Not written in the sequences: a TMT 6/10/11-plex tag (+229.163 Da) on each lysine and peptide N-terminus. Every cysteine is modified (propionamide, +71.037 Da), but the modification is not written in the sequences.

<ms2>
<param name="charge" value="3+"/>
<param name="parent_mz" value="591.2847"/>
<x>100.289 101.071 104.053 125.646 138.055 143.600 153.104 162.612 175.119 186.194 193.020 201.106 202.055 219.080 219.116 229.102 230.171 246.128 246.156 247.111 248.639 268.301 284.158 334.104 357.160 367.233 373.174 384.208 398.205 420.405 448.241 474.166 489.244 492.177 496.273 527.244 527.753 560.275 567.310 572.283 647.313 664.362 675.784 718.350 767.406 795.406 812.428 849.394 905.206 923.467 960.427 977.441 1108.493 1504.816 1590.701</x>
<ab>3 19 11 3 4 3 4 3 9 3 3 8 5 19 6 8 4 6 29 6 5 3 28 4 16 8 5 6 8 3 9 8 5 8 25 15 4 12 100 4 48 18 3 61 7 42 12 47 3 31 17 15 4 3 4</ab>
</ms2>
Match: HEAPMQMASAQDAR
Certainty: secure, 99%
PTMs: only the fixed ones | Elemental formula: C69[13C]4H119N22[15N]O24S2 | Bond coverage: 12 of 13 | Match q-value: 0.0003 | Protein match: Ras-related protein Rab-3C (Rab3c, P62823) | Protein's organism: Mus musculus | Neutral mass: 1770.832 Da | Order taken from the database: Q11-D12
Fragment matches:
  101.071 imm. Q
  104.053 imm. M
  175.119 y1
  201.106 int. PM-CO
  229.102 int. PM
  230.171 tag ion
  246.156 y2
  248.639 b2²⁺
  284.158 b3²⁺
  357.160 int. PMQ
  367.233 b1
  398.205 b5²⁺
  489.244 y4
  496.273 b2
  527.753 b7²⁺
  560.275 y5
  567.310 b3
  647.313 y6
  664.362 b4
  718.350 y7
  767.406 a5
  795.406 b5
  849.394 y8
  923.467 b6
  960.427 y9-NH3
  977.441 y9
  1108.493 y10

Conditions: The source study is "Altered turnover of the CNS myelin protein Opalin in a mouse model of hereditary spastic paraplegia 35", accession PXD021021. The sample material stems from Mus musculus. Myelin purified from brain by sucrose gradient; acetone precipitation, DTT reduction, acrylamide alkylation, trypsin digestion, TMTsixplex labelling, OFFGEL fractionation (12 fractions), StageTip desalting; Easy-nLC C18 60 min gradient, Orbitrap Velos HCD top10. Sample details: material: brain myelin; mixed conditions: wild type and FA2H knockout at 6, 13 and 17 months. enzyme=trypsin. For these measurements the instrument was LTQ Orbitrap Velos. Fragments with a clear isotope pattern were recalculated as singly charged ions.